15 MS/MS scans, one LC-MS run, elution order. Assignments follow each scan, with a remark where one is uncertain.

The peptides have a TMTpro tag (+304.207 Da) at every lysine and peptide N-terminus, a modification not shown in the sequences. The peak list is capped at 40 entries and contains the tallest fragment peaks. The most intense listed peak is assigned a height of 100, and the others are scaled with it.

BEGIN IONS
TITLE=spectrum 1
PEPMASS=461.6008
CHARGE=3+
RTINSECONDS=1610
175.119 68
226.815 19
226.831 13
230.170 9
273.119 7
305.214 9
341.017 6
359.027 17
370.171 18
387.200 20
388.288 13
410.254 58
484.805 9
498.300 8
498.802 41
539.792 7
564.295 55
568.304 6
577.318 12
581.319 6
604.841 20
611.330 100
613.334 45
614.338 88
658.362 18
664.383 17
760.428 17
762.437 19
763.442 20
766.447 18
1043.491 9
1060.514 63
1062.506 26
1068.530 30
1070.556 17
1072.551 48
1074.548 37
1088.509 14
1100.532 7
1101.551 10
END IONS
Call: GSDKPDR (35%); or another sequence or form (65%)
Neutral mass: 1381.781 Da
Fragment annotation: y(1) = 175.12; y(2)-NH3 = 273.12; whole tag = 305.21; y(3)-NH3 = 370.17; y(3) = 387.20; y(4)^2 = 410.25; b(4)^2 = 498.80; b(3) = 564.30; b(6)^2 = 604.84

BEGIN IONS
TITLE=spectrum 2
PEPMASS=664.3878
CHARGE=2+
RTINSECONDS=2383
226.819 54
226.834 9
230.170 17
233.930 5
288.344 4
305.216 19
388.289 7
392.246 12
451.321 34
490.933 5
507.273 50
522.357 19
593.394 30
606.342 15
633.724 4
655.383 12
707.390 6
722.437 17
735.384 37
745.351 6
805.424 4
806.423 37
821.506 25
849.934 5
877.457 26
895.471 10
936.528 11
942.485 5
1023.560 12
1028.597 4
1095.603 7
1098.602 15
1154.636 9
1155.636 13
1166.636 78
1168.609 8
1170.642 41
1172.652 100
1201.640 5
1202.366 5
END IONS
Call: SDIDAAK (30%); or SIDDAAK (25%); or another sequence or form (45%)
Two adjacent residues could be the other way round.
Neutral mass: 1326.761 Da
Fragment annotation under the best match: whole tag = 305.22; b(1) = 392.25; y(1) = 451.32; b(2) = 507.27; y(2) = 522.36; y(3) = 593.39; prec-H2O^2 = 655.38; a(4) = 707.39; b(4) = 735.38; b(5) = 806.42; y(5) = 821.51; b(6) = 877.46; y(6) = 936.53

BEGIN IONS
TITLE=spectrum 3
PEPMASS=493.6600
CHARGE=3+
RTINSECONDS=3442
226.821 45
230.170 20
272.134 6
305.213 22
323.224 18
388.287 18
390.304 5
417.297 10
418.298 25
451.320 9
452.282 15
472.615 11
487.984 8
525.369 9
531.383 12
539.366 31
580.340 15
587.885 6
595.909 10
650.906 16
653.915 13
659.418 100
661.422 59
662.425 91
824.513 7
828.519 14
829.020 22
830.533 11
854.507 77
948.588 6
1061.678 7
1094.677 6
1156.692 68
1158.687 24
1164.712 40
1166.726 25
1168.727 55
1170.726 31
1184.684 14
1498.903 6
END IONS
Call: LINKLNR (70%); or another sequence or form (30%)
Neutral mass: 1477.958 Da
Fragment annotation: y(2)-NH3 = 272.13; whole tag = 305.21; a(1) = 390.30; b(1) = 418.30; prec-NH3^3 = 487.98; b(2) = 531.38; b(4)^2 = 539.37; b(5)^2 = 595.91; y(5) = 948.59; y(6) = 1061.68

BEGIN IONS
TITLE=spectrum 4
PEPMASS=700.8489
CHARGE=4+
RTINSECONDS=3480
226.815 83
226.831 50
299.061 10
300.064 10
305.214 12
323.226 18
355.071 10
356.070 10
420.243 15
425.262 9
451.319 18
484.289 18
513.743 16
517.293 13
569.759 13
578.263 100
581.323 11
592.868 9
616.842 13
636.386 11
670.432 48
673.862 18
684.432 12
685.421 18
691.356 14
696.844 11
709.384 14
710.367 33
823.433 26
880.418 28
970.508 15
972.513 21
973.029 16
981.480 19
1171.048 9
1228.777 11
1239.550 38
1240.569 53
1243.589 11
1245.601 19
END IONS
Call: RAEMLQQANALDERESFSNMR (90%)
Elemental formula: C109[13C]7H191N35[15N]2O39S2
Share of listed intensity explained: 25%
Bonds covered: 7 of 20
Neutral mass: 2799.366 Da
Stretches of unproven order: R1-Q6, L11-D12, R14-R21
Fragment annotation: whole tag = 305.21; y(8)^2 = 513.74; b(6)^2 = 517.29; y(9)^2 = 578.26; b(7)^2 = 581.32; b(8)^2 = 616.84; b(9)^2 = 673.86; b(10)^2 = 709.38; b(12)^2 = 823.43

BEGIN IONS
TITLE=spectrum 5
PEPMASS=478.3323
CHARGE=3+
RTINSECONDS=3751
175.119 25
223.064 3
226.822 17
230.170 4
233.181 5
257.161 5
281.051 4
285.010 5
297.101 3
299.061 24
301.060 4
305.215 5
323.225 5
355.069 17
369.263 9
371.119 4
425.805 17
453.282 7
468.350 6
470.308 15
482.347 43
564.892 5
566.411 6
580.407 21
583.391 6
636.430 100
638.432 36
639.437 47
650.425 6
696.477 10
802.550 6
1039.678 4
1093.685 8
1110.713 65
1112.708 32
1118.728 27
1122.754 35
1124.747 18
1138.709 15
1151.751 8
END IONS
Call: KLLPVVR (90%)
Elemental formula: C55[13C]14H123N13[15N]4O14
Share of listed intensity explained: 24%
Bonds covered: 5 of 6
Neutral mass: 1431.975 Da
Stretches of unproven order: P4-V5
Fragment annotation: y(1) = 175.12; y(2)-NH3 = 257.16; whole tag = 305.22; b(1)^2 = 369.26; b(2)^2 = 425.81; y(4)-NH3 = 453.28; y(4) = 470.31; b(3)^2 = 482.35; b(5)^2 = 580.41; y(5) = 583.39; y(6) = 696.48

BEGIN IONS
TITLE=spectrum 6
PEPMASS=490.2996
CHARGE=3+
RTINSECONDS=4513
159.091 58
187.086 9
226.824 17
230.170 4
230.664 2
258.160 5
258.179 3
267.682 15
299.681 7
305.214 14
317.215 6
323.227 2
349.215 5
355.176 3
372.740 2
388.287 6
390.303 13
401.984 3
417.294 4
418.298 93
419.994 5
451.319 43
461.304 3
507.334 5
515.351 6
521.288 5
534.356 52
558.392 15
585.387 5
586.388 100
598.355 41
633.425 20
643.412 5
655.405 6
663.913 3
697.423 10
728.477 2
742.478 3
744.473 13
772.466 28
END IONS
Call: LPAWVM[Oxidation]K (99%)
Elemental formula: C57[13C]14H115N11[15N]4O15S
Share of listed intensity explained: 84%
Bonds covered: 6 of 6
Neutral mass: 1467.877 Da
Stretches of unproven order: none
Fragment annotation: imm(W) = 159.09; y(2)-CH4SO^2 = 267.68; y(2)^2 = 299.68; whole tag = 305.21; y(3)-CH4SO^2 = 317.22; y(3)^2 = 349.22; internal PAW = 355.18; a(1) = 390.30; b(1) = 418.30; y(1) = 451.32; b(2) = 515.35; y(2)-CH4SO = 534.36; a(3) = 558.39; b(3) = 586.39; y(2) = 598.36; y(3)-CH4SO = 633.43; y(3) = 697.42; a(4) = 744.47; b(4) = 772.47

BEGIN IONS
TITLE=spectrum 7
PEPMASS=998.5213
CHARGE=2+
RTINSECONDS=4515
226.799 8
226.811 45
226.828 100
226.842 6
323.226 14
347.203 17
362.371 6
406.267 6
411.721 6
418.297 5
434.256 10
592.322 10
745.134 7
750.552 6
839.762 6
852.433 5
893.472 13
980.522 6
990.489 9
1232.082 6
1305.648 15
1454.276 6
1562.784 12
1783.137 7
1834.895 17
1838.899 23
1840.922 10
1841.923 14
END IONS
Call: ESAVMAITANELDTAR (90%)
Elemental formula: C77[13C]7H143N21[15N]2O30S
Share of listed intensity explained: 23%
Bonds covered: 6 of 15
Neutral mass: 1995.028 Da
Stretches of unproven order: S2-A3, M5-A6, T8-D13, T14-R16
Fragment annotation: y(3) = 347.20; a(1) = 406.27; b(1) = 434.26; b(3) = 592.32; b(6) = 893.47; y(9) = 990.49; y(12) = 1305.65; y(15) = 1562.78

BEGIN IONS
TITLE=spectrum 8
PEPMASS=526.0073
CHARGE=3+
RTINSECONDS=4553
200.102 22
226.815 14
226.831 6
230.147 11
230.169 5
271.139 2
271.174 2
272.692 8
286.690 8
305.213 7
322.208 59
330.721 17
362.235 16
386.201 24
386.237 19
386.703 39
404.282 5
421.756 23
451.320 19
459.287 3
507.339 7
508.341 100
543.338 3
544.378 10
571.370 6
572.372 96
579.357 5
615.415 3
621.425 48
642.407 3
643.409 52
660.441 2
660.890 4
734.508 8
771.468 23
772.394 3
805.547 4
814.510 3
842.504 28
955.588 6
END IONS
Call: QLPQAIVAK (45%); or QLPQAVIAK (25%); or another sequence or form (30%)
Two adjacent residues could be the other way round.
Neutral mass: 1575.000 Da
Fragment annotation under the best match: whole tag = 305.21; y(1) = 451.32; y(8)^2 = 572.37; a(3) = 615.42; y(3) = 621.43; b(3) = 643.41; y(4) = 734.51; b(4) = 771.47; y(5) = 805.55; a(5) = 814.51; b(5) = 842.50; b(6) = 955.59

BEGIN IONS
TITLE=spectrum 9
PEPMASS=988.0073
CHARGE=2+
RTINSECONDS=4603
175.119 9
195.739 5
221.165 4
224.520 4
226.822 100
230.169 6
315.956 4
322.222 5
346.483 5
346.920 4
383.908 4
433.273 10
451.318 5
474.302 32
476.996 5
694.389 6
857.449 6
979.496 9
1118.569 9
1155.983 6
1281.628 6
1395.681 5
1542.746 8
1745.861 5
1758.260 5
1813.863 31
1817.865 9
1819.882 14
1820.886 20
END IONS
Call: QFNYSAEELDSVIR (90%)
Elemental formula: C81[13C]7H136N20[15N]2O29
Share of listed intensity explained: 30%
Bonds covered: 6 of 13
Neutral mass: 1974.000 Da
Stretches of unproven order: S5-D10, S11-I13
Fragment annotation: y(1) = 175.12; b(1) = 433.27; y(4) = 474.30; b(3) = 694.39; b(4) = 857.45; prec-NH3^2 = 979.50; y(10) = 1118.57; y(11) = 1281.63; y(12) = 1395.68; y(13) = 1542.75

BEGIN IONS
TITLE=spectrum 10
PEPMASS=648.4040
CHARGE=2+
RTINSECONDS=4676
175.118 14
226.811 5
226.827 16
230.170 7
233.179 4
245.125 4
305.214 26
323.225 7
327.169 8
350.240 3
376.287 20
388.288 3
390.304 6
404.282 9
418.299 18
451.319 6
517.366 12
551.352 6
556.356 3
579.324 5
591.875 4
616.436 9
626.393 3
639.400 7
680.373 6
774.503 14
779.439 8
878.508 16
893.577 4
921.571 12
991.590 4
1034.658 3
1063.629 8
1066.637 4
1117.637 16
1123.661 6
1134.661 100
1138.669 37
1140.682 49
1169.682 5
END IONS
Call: LVVTGFISR (99%)
Elemental formula: C54[13C]7H103N13[15N]2O15
Share of listed intensity explained: 33%
Bonds covered: 8 of 8
Neutral mass: 1294.793 Da
Stretches of unproven order: none
Fragment annotation: y(1) = 175.12; y(2)-NH3 = 245.13; whole tag = 305.21; a(1) = 390.30; b(1) = 418.30; b(2) = 517.37; y(5) = 579.32; b(3) = 616.44; prec-H2O^2 = 639.40; y(6) = 680.37; b(5) = 774.50; y(7) = 779.44; y(8) = 878.51; a(6) = 893.58; b(6) = 921.57; b(7) = 1034.66

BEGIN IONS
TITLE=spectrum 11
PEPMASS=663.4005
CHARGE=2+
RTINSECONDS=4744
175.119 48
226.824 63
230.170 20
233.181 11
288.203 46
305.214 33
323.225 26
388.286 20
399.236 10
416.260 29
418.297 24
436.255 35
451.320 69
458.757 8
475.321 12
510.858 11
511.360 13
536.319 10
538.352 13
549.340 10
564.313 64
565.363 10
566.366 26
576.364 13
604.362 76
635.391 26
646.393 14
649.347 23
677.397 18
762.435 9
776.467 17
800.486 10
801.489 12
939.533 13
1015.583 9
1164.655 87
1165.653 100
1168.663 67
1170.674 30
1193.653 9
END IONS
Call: MLQVYLVR (90%)
Elemental formula: C55[13C]7H105N13[15N]2O14S
Share of listed intensity explained: 15%
Bonds covered: 6 of 7
Neutral mass: 1324.786 Da
Stretches of unproven order: L6-V7
Fragment annotation: y(1) = 175.12; whole tag = 305.21; b(1) = 436.26; b(2) = 549.34; b(3) = 677.40; b(4) = 776.47; b(5) = 939.53

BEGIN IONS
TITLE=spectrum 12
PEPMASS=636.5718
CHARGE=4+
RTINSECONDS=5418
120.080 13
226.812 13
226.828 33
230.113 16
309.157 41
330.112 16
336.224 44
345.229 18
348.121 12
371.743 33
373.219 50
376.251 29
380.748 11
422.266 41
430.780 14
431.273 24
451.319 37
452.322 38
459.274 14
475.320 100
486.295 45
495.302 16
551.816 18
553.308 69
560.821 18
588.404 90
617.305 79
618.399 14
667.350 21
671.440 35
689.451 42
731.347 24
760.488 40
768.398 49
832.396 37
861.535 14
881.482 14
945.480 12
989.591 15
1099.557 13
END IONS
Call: AVITATQMMESMITNPM[Oxidation]PTR (99%)
Elemental formula: C100[13C]7H184N26[15N]2O34S4
Share of listed intensity explained: 65%
Bonds covered: 12 of 19
Neutral mass: 2542.258 Da
Stretches of unproven order: M8-M12, P16-M17, P18-R20
Fragment annotation: internal TQ = 230.11; y(5)^2 = 309.16; internal MES-H2O = 330.11; internal MES = 348.12; y(3) = 373.22; b(1) = 376.25; b(2) = 475.32; y(5)-CH4SO = 553.31; b(3) = 588.40; y(5) = 617.31; y(6)-CH4SO = 667.35; b(4)-H2O = 671.44; b(4) = 689.45; y(6) = 731.35; b(5) = 760.49; y(7)-CH4SO = 768.40; y(7) = 832.40; b(6) = 861.54; y(8)-CH4SO = 881.48; y(8) = 945.48; b(7) = 989.59; y(10)-CH4SO = 1099.56

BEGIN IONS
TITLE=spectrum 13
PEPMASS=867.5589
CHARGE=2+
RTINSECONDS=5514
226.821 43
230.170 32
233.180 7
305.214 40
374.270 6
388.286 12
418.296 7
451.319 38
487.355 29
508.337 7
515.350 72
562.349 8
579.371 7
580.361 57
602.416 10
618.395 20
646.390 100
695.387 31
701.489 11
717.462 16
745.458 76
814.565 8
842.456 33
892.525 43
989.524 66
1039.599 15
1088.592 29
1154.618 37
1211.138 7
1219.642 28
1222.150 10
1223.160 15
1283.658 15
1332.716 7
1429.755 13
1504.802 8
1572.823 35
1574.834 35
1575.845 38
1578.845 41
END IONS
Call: LLAVLLNNAGK (90%)
Elemental formula: C67[13C]14H142N16[15N]4O20
Share of listed intensity explained: 12%
Bonds covered: 7 of 10
Neutral mass: 1733.103 Da
Stretches of unproven order: L2-A3, L6-N8
Fragment annotation: whole tag = 305.21; b(1) = 418.30; y(1) = 451.32; y(2) = 508.34; y(3)-NH3 = 562.35; y(3) = 579.37; b(3) = 602.42; b(4) = 701.49; b(5) = 814.57

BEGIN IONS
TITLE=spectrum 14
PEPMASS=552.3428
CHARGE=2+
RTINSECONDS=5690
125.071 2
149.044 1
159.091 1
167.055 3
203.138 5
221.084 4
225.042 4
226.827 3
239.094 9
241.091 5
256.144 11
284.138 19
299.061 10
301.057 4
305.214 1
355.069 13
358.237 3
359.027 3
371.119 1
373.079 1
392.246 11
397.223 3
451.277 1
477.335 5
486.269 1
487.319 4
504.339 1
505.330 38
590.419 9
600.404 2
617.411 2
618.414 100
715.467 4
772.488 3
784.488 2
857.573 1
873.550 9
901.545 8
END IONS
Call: SLLPWLA (60%); or SILPWIA (10%); or another sequence or form (30%)
The sequence fits with Ile and with Leu.
Neutral mass: 1102.671 Da
Fragment annotation under the best match: imm(W) = 159.09; y(2) = 203.14; internal PW-CO = 256.14; internal PW = 284.14; whole tag = 305.21; b(1) = 392.25; internal LPW = 397.22; a(2) = 477.34; y(4) = 486.27; b(2)-H2O = 487.32; b(2) = 505.33; a(3) = 590.42; b(3)-H2O = 600.40; b(3) = 618.41; b(4) = 715.47; a(5) = 873.55; b(5) = 901.55

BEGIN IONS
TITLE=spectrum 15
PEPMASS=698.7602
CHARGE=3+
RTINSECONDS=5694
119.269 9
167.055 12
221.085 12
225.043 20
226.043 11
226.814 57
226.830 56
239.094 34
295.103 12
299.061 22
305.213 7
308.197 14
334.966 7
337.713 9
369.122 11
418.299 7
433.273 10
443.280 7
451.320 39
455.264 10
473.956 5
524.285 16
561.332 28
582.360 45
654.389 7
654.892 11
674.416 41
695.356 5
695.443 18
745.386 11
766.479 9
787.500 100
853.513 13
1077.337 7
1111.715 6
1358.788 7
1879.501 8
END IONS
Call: QQLLPPLFSALMK (99%)
Elemental formula: C86[13C]14H166N18[15N]4O23S
Share of listed intensity explained: 50%
Bonds covered: 9 of 12
Neutral mass: 2093.259 Da
Stretches of unproven order: P5-F8
Fragment annotation: whole tag = 305.21; internal LPP = 308.20; b(1) = 433.27; y(1) = 451.32; internal PPLF = 455.26; b(2) = 561.33; y(2) = 582.36; y(9)^2 = 654.39; y(9)^2+i = 654.89; b(3) = 674.42; y(3) = 695.44; y(4) = 766.48; b(4) = 787.50; y(5) = 853.51

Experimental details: Digestion was done with trypsin. The instrument was Orbitrap Fusion Lumos.